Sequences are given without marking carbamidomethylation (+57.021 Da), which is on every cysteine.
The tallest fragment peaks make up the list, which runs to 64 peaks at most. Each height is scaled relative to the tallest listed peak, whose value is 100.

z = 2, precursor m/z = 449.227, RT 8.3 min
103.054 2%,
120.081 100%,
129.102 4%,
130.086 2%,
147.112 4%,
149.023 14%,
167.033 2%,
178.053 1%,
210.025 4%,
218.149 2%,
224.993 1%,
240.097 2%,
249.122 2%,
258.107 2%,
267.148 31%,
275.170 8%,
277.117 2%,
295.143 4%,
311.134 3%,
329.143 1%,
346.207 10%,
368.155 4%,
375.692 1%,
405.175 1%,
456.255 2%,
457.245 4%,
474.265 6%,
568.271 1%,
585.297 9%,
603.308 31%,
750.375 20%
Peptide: FFEQAGAK (99%)
Elemental formula: C42H60N10O12; Matched intensity: 88%; Protein match: Glutamate dehydrogenase, mitochondrial (gluD, Q54KB7); Organism: Dictyostelium discoideum; Residues the ladder does not order: none
Annotated peaks: immonium F at 120.08, y1-H2O at 129.10, y1-NH3 at 130.09, y1 at 147.11, y2 at 218.15, internal EQ-H2O at 240.10, internal FE-CO at 249.12, internal EQ at 258.11, a2 at 267.15, y3 at 275.17, internal FE at 277.12, b2 at 295.14, internal EQA-H2O at 311.13, internal EQA at 329.14, y4 at 346.21, y7 2+ at 375.69, internal FEQ at 405.18, y5 at 474.27, y6-H2O at 585.30, y6 at 603.31, y7 at 750.38

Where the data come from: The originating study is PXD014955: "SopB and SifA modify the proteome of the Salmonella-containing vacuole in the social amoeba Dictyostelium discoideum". Organisms in this study: Dictyostelium discoideum and Salmonella enterica subsp. enterica serovar Typhimurium str. 14028S. The enzyme used for digestion was trypsin. MS/MS on Q Exactive, fragmentation by HCD.